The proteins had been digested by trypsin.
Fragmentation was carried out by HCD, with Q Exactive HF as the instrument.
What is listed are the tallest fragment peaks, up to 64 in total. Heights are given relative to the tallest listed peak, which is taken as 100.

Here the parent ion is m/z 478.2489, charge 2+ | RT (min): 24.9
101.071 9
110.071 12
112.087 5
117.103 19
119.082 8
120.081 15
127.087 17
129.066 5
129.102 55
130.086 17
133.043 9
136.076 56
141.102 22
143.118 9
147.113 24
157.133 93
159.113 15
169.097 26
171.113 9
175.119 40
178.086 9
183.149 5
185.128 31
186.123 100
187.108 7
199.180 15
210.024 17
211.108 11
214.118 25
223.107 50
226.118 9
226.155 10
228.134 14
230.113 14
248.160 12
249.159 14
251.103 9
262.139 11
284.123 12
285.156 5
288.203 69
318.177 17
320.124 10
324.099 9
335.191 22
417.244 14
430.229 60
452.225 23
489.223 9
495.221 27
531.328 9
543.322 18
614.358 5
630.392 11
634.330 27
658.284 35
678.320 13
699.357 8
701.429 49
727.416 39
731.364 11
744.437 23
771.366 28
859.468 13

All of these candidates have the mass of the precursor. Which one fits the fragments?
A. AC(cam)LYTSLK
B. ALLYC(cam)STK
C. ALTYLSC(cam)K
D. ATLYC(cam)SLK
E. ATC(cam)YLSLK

B fits best.

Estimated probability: 0.99
Fragment annotation: {"147.11": "y1 +K", "248.16": "y2 +T", "335.19": "y3 +S", "495.22": "y4 +C(cam)", "658.28": "y5 +Y", "771.37": "y6 +L", "185.13": "b2 +AL", "129.10": "y1-H2O", "130.09": "y1-NH3", "157.13": "a2", "133.04": "C(cam) immonium", "136.08": "Y immonium"}